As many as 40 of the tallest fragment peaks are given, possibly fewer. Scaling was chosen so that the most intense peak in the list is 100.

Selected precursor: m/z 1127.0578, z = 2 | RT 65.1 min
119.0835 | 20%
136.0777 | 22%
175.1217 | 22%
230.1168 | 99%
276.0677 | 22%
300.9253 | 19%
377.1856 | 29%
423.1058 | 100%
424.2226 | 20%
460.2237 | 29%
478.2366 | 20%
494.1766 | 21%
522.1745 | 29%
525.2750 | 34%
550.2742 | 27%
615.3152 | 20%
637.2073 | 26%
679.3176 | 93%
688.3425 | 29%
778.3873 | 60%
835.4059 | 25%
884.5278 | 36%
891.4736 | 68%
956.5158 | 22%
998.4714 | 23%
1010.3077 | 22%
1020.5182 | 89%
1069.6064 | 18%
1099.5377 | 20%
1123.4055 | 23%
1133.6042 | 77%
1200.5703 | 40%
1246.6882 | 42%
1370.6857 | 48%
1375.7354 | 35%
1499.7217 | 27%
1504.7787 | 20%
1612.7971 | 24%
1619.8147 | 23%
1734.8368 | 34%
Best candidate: TQFTYLEGLTTYFYTNYK
Match confidence: very strong
Mods: none
Theoretical neutral mass: 2252.0678 Da
Precursor mass error: +14.8 ppm
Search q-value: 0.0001
From protein: Glycosyl transferase family 1 domain-containing protein (CNY62_04685, A0A1D2LXV5)
Taxon: Brochothrix thermosphacta
Neutral mass: 2252.101 Da
Assignments:
imm Y: 136.08
b2: 230.12
b3: 377.19
y3: 424.22
b4-H2O: 460.22
b4: 478.24
y4: 525.28
y5: 688.34
y6: 835.41
y7: 998.47
y8: 1099.54
y9: 1200.57
y11: 1370.69
y12: 1499.72
y13: 1612.80

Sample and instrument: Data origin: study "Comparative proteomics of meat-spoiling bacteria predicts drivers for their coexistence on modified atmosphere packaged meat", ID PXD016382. The sample: material: bacterial cells; medium: meat simulation medium; time: exponential growth phase. Proteolysis was carried out with trypsin. Acquired on Q Exactive HF-X with HCD.